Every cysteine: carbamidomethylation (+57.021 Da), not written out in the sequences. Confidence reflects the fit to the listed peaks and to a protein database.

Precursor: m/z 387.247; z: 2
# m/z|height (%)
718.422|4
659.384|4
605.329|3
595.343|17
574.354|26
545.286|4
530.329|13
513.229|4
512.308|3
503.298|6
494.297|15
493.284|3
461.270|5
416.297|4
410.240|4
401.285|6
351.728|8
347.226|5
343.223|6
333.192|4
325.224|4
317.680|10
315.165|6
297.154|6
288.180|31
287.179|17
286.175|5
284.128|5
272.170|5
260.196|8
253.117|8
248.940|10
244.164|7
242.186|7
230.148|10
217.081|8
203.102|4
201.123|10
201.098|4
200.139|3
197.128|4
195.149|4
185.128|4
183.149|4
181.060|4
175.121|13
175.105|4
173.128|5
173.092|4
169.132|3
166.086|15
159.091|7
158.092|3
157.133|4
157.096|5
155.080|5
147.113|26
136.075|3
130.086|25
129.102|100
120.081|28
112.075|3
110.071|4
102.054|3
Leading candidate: AKLNSIK (high, 99%)
Modified residues: none
Theoretical neutral mass: 772.4807 Da
Measured neutral mass: 772.479 Da
Order not shown by the fragments: none
Ion assignments: 129.102 = y1-H2O, 574.354 = y5, 147.113 = y1, 130.086 = y1-NH3, 351.728 = y6++, 260.196 = y2, 242.186 = y2-H2O, 461.270 = y4, 347.226 = y3, 410.240 = b4-NH3, 200.139 = b2

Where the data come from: The sample: run type: standard. The method of fragmentation was HCD. These are synthetic peptides, not a digest.